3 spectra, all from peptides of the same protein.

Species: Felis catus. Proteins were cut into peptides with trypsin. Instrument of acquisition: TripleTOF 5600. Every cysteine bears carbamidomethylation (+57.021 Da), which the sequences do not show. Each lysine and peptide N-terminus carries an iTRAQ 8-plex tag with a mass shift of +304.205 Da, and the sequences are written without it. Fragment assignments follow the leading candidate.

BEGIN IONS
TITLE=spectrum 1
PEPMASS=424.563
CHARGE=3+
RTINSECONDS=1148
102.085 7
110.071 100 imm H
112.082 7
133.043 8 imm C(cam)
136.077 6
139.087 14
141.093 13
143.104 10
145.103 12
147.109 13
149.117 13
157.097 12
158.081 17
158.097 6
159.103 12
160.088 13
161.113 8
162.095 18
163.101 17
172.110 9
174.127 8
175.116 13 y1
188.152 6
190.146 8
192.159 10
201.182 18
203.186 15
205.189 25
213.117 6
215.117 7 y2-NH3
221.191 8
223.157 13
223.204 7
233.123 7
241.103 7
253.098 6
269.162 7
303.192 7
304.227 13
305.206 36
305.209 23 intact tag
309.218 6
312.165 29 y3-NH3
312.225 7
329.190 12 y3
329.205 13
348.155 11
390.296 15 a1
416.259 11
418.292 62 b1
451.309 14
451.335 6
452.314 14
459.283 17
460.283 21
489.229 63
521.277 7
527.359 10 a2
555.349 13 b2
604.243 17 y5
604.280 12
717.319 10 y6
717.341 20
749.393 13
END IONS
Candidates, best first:
- IHLDCPGR | 99%

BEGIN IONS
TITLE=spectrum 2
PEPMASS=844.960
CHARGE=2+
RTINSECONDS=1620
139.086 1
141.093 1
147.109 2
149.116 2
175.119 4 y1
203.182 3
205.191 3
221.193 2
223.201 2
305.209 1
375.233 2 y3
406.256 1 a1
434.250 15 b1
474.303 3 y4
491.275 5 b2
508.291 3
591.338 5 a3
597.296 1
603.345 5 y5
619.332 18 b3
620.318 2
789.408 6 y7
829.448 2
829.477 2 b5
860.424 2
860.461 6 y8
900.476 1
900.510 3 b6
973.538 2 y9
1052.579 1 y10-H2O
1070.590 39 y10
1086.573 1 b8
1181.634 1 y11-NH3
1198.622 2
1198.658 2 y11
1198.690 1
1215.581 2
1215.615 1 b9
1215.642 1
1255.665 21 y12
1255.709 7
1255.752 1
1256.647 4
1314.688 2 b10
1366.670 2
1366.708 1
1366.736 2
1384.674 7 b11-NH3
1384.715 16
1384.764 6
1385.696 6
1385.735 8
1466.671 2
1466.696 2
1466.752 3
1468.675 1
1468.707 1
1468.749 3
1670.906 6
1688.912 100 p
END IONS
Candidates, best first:
- EGQPLAGEEVSIR | 99%

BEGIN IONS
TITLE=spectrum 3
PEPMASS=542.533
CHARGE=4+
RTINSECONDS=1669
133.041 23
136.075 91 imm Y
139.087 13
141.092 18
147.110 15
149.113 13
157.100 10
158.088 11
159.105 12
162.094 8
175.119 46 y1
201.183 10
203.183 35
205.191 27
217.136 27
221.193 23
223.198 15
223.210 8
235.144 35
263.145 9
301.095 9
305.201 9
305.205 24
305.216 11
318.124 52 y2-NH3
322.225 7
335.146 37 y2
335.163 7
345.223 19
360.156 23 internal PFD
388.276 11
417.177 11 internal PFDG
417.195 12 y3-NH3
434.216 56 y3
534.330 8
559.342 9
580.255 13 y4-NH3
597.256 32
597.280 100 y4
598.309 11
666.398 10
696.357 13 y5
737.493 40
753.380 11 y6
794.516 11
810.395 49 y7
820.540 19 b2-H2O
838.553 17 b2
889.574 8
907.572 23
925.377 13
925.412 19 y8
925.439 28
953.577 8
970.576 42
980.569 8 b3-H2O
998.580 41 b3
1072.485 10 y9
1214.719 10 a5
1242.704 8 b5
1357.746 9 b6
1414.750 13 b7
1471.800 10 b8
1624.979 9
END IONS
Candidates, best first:
- KTCPFDGGVYVCR | 99%

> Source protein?
Myosin binding protein C3 (MYBPC3, A0ABI7YZK1).

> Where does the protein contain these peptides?
IHLDCPGR (645-652), EGQPLAGEEVSIR (1009-1021), KTCPFDGGVYVCR (1241-1253).

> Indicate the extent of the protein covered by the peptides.
Sequence coverage is 3% (34 of 1273 residues).